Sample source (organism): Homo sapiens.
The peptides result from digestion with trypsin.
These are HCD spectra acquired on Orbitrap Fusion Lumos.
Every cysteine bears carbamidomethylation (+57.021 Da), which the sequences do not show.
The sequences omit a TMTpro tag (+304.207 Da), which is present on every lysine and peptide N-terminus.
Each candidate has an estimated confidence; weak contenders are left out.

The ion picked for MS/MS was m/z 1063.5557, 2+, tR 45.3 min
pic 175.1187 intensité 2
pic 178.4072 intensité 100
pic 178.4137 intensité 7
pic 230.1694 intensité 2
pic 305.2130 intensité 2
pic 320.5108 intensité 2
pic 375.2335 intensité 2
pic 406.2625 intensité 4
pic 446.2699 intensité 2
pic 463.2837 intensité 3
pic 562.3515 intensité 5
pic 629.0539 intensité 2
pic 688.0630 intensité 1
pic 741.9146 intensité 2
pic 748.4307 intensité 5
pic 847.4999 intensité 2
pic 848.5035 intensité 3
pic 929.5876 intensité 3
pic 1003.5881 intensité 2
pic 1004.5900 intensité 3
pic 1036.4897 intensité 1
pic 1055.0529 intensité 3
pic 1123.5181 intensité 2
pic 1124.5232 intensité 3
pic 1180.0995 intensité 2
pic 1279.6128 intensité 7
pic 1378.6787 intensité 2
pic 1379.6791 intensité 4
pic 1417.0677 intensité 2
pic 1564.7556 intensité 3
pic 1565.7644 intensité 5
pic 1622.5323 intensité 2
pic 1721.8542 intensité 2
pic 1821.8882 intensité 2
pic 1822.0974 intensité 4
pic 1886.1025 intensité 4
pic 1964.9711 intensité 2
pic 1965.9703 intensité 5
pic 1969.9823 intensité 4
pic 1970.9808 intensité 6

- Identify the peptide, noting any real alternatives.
  TGVWVGVSGSETSEALSR (confidence 99%)

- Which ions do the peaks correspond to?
  1279.6128 (y13), 562.3515 (b3), 748.4307 (b4), 1565.7644 (y15 iso1), 406.2625 (b1), 463.2837 (b2), 1564.7556 (y15), 1124.5232 (y11 iso1), 1378.6787 (y14), 446.2699 (y4), 1123.5181 (y11), 847.4999 (b5), 305.2130 (intact tag), 375.2335 (y3), 175.1187 (y1), 1003.5881 (b7), 1036.4897 (y10)

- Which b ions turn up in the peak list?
  b1, b2, b3, b4, b5 and b7.

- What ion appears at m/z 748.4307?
  m/z 748.4307 is labelled b4, which refers to the first 4 residues (TGVW), charge 1+.

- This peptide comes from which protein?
  Fatty acid synthase (FASN, P49327), residues 105 to 122.